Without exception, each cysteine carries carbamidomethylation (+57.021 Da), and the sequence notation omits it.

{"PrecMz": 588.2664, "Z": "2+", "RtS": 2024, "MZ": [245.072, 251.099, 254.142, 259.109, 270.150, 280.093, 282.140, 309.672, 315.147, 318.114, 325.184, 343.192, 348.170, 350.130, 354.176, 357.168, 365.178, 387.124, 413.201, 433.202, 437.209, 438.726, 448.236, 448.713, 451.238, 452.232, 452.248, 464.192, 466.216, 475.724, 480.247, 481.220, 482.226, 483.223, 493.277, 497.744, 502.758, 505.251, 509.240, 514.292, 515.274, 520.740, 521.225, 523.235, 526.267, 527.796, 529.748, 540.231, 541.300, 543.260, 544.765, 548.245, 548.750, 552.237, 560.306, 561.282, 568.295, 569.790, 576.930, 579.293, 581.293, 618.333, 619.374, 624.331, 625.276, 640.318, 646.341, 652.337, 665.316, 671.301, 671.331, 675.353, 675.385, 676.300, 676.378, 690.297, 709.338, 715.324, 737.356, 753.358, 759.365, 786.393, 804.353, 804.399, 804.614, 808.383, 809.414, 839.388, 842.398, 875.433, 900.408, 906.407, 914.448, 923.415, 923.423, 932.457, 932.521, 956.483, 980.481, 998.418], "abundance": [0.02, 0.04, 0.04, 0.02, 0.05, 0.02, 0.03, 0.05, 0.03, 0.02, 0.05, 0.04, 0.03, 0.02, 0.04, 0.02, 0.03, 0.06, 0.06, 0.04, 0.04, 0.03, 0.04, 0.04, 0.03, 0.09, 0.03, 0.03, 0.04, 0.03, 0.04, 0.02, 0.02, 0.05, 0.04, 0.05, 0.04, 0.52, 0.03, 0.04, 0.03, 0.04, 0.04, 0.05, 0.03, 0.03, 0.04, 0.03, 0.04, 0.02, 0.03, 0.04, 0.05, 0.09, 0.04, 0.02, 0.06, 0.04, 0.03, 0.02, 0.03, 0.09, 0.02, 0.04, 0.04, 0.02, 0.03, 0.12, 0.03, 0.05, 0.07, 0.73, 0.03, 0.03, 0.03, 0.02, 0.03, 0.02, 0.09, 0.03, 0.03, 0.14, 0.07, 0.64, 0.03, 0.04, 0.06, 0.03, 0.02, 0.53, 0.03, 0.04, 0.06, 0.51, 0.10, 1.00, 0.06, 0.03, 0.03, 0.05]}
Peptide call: GSNLHDLADYA
Probability correct: 50%
Lower-ranked matches: none of these (confidence 50%)
Ion assignments: y7 (804.353), b3 +GSN (259.109), b5 +LH (509.240), b7 +DL (737.356), b8 +A (808.383), b9 +D (923.423), y3-H2O (350.130), b4-H2O (354.176), b9-NH3 (906.407)

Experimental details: Proteolysis: trypsin.